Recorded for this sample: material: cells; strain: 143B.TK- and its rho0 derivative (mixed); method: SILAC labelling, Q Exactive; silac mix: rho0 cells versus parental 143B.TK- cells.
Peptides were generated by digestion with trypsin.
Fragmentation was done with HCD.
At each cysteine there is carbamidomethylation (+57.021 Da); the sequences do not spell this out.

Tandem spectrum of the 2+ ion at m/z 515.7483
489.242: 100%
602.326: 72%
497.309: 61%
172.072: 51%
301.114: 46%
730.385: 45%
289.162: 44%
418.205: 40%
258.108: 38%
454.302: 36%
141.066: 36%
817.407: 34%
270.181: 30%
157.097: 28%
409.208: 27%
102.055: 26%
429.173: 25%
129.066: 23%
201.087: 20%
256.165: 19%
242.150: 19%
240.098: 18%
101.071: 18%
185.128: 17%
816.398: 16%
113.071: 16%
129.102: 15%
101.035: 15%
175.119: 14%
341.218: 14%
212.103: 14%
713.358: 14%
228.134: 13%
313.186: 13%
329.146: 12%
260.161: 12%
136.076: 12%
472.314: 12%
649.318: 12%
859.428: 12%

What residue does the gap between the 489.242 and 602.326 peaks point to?
Here the gap is 113.084, a match for leucine or isoleucine (L/I) with its residue mass of 113.084.

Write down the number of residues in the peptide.
Peptide length = 10 residues.

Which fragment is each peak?
y1 +R = 175.119, y3 +GG = 289.162, y4 +E = 418.205, y5 +A = 489.242, y6 +L = 602.326, y7 +Q = 730.385, y8 +E = 859.428, b1 +[Carbamyl]-G = 101.035, b2 +A = 172.072, b3 +E = 301.114, b4 +Q = 429.173, y7-NH3 = 713.358, internal LA = 185.128, internal AE = 201.087, internal EQ-H2O = 240.098, internal QL = 242.150, internal EQ = 258.108, internal QLA = 313.186, internal AEQ = 329.146, imm. Q = 101.071, imm. E = 102.055

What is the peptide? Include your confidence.
[Carbamyl]-GAEQLAEGGR 0.99

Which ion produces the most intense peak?
The identity of the m/z 489.242 peak is y5: the last 5 residues (AEGGR), charge 1+.

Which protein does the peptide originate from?
RNA cytosine C(5)-methyltransferase NSUN2 (NSUN2, Q08J23), residues 306 to 315.